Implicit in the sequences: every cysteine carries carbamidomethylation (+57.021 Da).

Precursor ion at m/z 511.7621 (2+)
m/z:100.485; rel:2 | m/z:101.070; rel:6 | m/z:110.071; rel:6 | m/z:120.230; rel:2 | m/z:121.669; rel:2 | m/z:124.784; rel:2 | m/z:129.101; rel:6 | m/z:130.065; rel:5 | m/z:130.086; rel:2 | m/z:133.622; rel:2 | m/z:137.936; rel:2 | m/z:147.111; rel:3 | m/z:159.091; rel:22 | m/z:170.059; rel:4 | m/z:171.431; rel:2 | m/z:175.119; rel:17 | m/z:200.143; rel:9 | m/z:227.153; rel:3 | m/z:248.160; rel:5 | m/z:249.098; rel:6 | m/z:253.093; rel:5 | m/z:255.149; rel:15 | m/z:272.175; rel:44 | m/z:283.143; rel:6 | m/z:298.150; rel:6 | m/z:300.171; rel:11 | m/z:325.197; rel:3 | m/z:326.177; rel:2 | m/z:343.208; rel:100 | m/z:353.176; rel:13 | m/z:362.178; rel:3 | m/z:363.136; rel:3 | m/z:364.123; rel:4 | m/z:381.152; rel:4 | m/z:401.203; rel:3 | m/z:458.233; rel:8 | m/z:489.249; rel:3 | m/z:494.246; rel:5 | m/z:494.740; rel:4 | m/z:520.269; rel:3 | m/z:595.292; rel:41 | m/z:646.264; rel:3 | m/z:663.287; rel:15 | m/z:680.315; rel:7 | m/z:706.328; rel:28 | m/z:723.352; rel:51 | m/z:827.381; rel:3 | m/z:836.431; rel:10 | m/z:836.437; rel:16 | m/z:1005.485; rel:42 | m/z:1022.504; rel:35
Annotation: imm(Q) = 101.070 | imm(H) = 110.071 | imm(W) = 159.091 | y1 = 175.119 | internal HD = 253.093 | a2 = 272.175 | b4++ = 283.143 | y5++ = 298.150 | b2 = 300.171 | y3-H2O = 325.197 | y3-NH3 = 326.177 | y3 = 343.208 | y6-H2O++ = 353.176 | y6++ = 362.178 | internal QHD = 381.152 | y4 = 458.233 | y5 = 595.292 | b5-NH3 = 663.287 | b5 = 680.315 | y6-NH3 = 706.328 | y6 = 723.352 | y7 = 836.437
Best match: WLQHDPAR
Posterior probability: 99%
Mods: none
Error: +0.3 ppm
Intensity explained: 69%
Bonds covered: 6 of 7
Observed mass: 1021.510 Da
Order not fixed by the main ion series: P6-A7

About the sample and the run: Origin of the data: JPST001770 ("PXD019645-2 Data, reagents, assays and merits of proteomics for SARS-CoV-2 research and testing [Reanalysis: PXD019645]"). The protease used was trypsin. Analysis was carried out on Orbitrap Fusion Lumos.